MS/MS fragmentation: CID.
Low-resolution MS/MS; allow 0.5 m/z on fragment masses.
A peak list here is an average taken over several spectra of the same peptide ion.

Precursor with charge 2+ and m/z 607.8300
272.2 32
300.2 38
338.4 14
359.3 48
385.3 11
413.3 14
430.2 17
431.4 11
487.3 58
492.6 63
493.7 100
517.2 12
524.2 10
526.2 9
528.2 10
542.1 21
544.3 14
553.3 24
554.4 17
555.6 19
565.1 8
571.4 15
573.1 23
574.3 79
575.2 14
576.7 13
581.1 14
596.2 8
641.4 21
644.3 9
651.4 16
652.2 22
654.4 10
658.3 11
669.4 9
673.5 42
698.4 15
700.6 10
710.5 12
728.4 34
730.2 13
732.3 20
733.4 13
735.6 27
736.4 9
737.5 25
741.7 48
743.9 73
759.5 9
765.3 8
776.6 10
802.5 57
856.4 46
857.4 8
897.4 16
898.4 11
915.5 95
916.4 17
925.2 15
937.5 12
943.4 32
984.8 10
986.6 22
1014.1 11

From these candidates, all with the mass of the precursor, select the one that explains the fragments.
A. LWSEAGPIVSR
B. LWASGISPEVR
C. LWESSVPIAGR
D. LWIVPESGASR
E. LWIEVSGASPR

E, that is, LWIEVSGASPR. Matched b and y ion counts: 5 for A, 3 for B, 2 for C, 4 for D and 15 for E.

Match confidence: near certain, 99%
Peak annotations: {"y2 or a2": 272.2, "b2": 300.2, "y3": 359.3, "a3": 385.3, "b3": 413.3, "y4": 430.2, "y5": 487.3, "y6": 574.3, "y6 isotope": 575.2, "b5": 641.4, "y7": 673.5, "b6-H2O": 710.5, "b6": 728.4, "y8": 802.5, "b8": 856.4, "b8 isotope": 857.4, "y9": 915.5, "y9 isotope": 916.4, "b9": 943.4}